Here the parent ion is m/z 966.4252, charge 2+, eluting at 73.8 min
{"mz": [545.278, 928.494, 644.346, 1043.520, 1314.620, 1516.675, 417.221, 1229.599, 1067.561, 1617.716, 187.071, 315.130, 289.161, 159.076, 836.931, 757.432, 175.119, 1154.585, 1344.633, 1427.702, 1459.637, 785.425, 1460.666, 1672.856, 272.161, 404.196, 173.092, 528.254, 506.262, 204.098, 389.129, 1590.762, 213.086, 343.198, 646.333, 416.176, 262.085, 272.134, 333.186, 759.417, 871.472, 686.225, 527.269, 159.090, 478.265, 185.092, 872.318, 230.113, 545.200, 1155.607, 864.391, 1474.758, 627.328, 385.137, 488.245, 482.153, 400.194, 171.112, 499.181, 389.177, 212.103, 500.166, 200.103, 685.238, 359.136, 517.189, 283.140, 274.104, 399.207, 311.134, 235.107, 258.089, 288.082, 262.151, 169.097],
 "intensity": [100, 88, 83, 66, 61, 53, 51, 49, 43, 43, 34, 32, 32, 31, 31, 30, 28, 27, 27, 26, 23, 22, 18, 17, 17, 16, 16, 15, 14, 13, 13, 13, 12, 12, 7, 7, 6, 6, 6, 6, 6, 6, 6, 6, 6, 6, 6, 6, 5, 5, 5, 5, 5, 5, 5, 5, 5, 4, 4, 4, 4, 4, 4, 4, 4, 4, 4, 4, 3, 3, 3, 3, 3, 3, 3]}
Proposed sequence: DAQTGDDWDGNIVQQNR (very strong, 99%)
PTMs: none
Chemical formula: C78H118N26O32
Calculated mass: 1930.8405 Da
Error: -2.4 ppm
Cleavages seen: 14 of 16
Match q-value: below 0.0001
Taxon: Ruegeria pomeroyi
Observed mass: 1930.836 Da
Fragment ions:
- a2, 159.076
- Imm-W, 159.090
- y1, 175.119
- b2, 187.071
- int(AQ), 200.103
- int(QT-H2O), 212.103
- int(QT), 230.113
- y2-NH3, 272.134
- int(TGD), 274.104
- int(GDD), 288.082
- y2, 289.161
- b3, 315.130
- int(WDG), 359.136
- int(TGDD), 389.129
- y3-H2O, 399.207
- y3-NH3, 400.194
- b4, 416.176
- y3, 417.221
- y4-H2O, 527.269
- y4-NH3, 528.254
- y4, 545.278
- y5, 644.346
- b7-H2O, 685.238
- b7-NH3, 686.225
- y6, 757.432
- y15-H2O^2, 864.391
- y7, 871.472
- y8, 928.494
- y9, 1043.520
- y10, 1229.599
- y11, 1344.633
- y13, 1516.675
- y14, 1617.716
Likely also present: TAVAYIC[Carbamidomethyl]SPANPQGAVASR (2+, m/z 966.98): b2 173.092, y2 262.151, b3 272.161, y3 333.186, b4 343.198, b5 506.262, y8 785.425, y11 1067.561, y12 1154.585, y13 1314.620, y14 1427.702, y15 1590.762

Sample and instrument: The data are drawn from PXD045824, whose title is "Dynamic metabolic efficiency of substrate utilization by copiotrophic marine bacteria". Organisms in this study: Alteromonas macleodii and Ruegeria pomeroyi DSS-3. The digestion used trypsin. Run on Orbitrap Fusion.